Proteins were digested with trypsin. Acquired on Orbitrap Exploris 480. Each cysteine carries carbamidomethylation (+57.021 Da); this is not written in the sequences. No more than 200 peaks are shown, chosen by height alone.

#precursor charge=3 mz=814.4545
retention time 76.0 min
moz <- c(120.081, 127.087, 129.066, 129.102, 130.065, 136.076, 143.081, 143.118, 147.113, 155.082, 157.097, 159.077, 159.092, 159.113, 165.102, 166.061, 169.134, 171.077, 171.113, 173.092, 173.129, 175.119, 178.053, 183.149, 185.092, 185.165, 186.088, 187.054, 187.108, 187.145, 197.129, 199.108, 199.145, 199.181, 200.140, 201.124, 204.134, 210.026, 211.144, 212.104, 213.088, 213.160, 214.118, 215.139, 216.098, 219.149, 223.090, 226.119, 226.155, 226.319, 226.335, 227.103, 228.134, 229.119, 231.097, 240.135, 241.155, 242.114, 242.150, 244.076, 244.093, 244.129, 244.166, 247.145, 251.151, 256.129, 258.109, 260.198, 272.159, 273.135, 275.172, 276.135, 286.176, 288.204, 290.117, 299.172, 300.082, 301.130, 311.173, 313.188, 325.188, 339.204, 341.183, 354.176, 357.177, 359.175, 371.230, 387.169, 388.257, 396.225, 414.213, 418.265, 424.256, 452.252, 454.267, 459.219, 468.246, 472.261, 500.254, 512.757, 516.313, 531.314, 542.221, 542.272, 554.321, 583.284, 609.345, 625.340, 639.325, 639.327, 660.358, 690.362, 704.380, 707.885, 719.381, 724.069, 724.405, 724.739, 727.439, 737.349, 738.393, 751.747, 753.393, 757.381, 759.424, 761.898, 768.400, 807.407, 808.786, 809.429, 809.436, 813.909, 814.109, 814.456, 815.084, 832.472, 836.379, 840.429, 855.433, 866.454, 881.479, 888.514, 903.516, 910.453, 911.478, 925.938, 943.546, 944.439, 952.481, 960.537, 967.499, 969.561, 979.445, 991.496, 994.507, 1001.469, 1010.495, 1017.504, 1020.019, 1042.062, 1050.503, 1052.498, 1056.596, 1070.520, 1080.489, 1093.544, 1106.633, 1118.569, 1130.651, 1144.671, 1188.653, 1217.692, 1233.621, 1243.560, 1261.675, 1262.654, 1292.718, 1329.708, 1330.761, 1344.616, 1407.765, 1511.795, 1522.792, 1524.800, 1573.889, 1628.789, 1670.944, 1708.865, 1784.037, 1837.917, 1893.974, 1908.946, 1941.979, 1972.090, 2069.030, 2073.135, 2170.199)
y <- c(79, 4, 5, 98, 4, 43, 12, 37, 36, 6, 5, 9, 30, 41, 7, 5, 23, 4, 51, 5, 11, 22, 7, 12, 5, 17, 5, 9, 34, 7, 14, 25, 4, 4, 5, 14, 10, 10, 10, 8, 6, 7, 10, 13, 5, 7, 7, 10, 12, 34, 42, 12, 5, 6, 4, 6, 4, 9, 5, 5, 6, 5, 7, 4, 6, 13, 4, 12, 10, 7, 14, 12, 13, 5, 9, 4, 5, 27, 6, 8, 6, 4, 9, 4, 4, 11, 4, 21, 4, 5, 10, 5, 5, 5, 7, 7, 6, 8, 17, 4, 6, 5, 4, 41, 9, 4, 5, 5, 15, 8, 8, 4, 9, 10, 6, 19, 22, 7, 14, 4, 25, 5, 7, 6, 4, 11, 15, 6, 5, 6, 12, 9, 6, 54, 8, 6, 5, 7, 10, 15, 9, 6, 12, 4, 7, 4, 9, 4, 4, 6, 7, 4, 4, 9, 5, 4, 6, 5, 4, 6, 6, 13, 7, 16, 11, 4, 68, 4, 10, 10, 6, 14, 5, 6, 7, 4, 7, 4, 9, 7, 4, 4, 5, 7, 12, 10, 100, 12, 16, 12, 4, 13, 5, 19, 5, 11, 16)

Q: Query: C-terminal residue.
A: Lysine (K).

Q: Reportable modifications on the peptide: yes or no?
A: No modifications to list.

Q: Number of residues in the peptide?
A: 25 residues.

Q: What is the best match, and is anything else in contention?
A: GLTPTGMLPSGVLSGGKQTLQSAIK (0.99)

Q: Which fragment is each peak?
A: y17 = 1670.944; y1-H2O = 129.102; precursor 3+ = 814.456; b2 = 171.113; a2 = 143.118; y1 = 147.113; y22 3+ 13C = 724.405; int PTGM = 387.169; y22 3+ = 724.069; y20 = 1972.090; int PTGML = 500.254; y22 = 2170.199; y18 = 1784.037; y12 = 1217.692; y4-NH3 2+ = 201.124; int PTG = 256.129; y16 = 1573.889; y2 = 260.198; y21 = 2073.135; b3 = 272.159; y11 = 1130.651; int SGV-H2O = 226.119; int TGM = 290.117; y13 = 1330.761; int PSGV = 341.183; int PSG = 242.114; y10-NH3 = 1056.596; y22 3+ 13C2 = 724.739; int PSGVL = 454.267; a3 = 244.166; b8-H2O = 753.393; y8 = 888.514; y4 = 418.265; b11-H2O = 994.507; int SGV = 244.129; y12 2+ = 609.345; b5-H2O = 452.252; int TPTG = 357.177
Looks chimeric with: SVVLM[+15.9949]SHLGRPDGVPMPDKYSLEPVAAELK/4 at m/z 813.68, with b2 = 187.108; b3 = 286.176; y5 = 531.314; y7 = 727.439; y9 = 969.561